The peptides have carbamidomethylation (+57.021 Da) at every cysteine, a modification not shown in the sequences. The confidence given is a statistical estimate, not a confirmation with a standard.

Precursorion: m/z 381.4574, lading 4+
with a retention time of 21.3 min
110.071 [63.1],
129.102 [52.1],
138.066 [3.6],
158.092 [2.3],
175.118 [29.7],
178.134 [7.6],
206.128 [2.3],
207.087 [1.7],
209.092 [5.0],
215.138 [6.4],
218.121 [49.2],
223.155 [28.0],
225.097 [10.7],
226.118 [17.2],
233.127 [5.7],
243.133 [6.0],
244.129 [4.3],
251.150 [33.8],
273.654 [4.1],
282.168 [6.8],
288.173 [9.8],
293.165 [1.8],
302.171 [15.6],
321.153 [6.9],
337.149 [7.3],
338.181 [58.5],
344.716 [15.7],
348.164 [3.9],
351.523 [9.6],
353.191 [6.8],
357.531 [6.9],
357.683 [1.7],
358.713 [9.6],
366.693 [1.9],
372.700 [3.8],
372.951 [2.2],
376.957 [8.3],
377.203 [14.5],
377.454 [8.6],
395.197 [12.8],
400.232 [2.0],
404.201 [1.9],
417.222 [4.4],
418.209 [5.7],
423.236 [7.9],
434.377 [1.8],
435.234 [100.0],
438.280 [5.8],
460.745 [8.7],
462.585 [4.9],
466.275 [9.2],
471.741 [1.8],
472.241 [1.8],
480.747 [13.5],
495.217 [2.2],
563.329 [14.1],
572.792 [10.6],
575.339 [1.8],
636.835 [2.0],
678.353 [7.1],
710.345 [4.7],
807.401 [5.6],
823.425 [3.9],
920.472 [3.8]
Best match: HLKSHLEDKPYR
Chance of being right: 99%
Modified residues: none; Chemical formula: C68H107N21O19; Precursor mass error: -3.1 ppm; Intensity explained: 78%; Backbone bonds with an ion: 11 of 11; Species: Homo sapiens; Neutral mass: 1521.800 Da; Order not shown by the fragments: none
Fragment ions:
110.071: imm H
158.092: y1-17
175.118: y1
207.087: internal SH-18
215.138: internal LE-28
218.121: y3(2+)
223.155: a2
225.097: internal SH
243.133: internal LE
244.129: internal DK
251.150: b2
273.654: y4-17(2+)
282.168: y4(2+)
293.165: b5-18(2+)
302.171: b5(2+)
321.153: y2-17
338.181: y2
353.191: internal KSH
358.713: b6(2+)
376.957: precursor-18(4+)
377.203: precursor-17(4+)
377.454: precursor-17(4+)+i
395.197: y6-18(2+)
404.201: y6(2+)
417.222: y3-18
418.209: y3-17
423.236: b7(2+)
435.234: y3
438.280: a4
460.745: y7(2+)
462.585: y11(3+)
466.275: b4
471.741: b8-18(2+)
472.241: b8-18(2+)+i
480.747: b8(2+)
495.217: internal HLED
563.329: y4
572.792: y9(2+)
636.835: y10(2+)
678.353: y5
807.401: y6
920.472: y7

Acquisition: Organism: Homo sapiens. The peptides come from proteins digested with trypsin. The experiment used HCD for fragmentation.